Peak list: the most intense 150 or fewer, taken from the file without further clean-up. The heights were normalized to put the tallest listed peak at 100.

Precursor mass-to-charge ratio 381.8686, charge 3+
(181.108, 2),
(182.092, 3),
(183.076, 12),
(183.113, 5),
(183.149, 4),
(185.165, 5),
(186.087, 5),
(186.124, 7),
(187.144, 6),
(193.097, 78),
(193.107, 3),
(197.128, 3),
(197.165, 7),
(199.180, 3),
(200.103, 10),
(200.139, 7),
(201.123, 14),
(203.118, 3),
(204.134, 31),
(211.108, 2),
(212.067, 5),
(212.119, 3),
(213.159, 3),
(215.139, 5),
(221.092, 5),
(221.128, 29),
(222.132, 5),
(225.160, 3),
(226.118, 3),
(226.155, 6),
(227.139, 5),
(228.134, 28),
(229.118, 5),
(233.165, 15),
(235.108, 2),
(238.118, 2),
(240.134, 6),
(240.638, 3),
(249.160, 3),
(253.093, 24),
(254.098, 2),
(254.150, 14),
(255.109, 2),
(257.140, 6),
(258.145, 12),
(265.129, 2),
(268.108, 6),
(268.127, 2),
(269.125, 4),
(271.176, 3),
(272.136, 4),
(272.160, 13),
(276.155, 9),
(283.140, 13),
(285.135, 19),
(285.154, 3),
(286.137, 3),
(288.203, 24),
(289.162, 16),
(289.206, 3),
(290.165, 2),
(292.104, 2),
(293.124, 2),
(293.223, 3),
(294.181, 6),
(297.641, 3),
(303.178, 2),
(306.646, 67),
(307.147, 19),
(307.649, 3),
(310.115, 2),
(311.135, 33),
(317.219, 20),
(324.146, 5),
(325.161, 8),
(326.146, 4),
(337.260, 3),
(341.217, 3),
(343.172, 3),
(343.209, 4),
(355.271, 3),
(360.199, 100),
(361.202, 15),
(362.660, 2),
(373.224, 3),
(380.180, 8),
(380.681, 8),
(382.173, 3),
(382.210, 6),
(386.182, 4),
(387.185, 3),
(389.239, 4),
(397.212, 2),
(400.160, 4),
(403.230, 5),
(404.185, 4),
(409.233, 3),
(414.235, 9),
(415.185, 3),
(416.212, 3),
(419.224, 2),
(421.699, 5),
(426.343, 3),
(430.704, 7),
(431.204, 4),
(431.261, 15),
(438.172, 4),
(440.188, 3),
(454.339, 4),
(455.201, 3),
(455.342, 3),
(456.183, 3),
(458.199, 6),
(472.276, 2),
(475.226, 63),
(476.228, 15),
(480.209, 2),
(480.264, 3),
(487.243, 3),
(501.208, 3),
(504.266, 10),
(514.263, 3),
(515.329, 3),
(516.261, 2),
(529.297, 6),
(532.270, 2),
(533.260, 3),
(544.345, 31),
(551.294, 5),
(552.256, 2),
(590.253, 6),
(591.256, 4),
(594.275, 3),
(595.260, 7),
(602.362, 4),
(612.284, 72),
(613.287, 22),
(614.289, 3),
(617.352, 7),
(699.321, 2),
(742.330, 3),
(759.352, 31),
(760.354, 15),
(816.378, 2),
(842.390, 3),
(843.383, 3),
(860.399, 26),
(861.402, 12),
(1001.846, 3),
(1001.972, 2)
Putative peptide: IGLTFHDGQR
Probability correct: 99%
Molecular formula: C50H78N16O15 | Mass error: +0.6 ppm | Cleavages seen: 7 of 9 | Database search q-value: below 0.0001 | Order taken from the database: I1-G2, Q9-R10
Ion assignments:
mz,ion
303.178,y2
360.199,y3
475.226,y4
238.118,y4²⁺
612.284,y5
306.646,y5²⁺
759.352,y6
380.180,y6²⁺
860.399,y7
430.704,y7²⁺
487.243,y8²⁺
343.172,y3-NH3
458.199,y4-NH3
594.275,y5-H2O
595.260,y5-NH3
297.641,y5-H2O²⁺
742.330,y6-NH3
842.390,y7-H2O
421.699,y7-H2O²⁺
254.150,GLT-H2O internal
272.160,GLT internal
310.115,HDG internal
386.182,TFH internal
400.160,FHD internal
438.172,HDGQ internal
501.208,TFHD internal
307.147,y5²⁺ 13C
307.649,y5²⁺ 13C2
361.202,y3 13C
380.681,y6²⁺ 13C
431.204,y7²⁺ 13C
476.228,y4 13C
613.287,y5 13C
614.289,y5 13C2
760.354,y6 13C
861.402,y7 13C

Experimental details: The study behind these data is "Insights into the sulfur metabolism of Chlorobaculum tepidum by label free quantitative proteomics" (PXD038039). The sample comes from Chlorobaculum tepidum TLS. The sample: material: whole cell lysate; time: 40 hours post incubation. Peptides were produced with trypsin as the protease. Fragmentation used: HCD.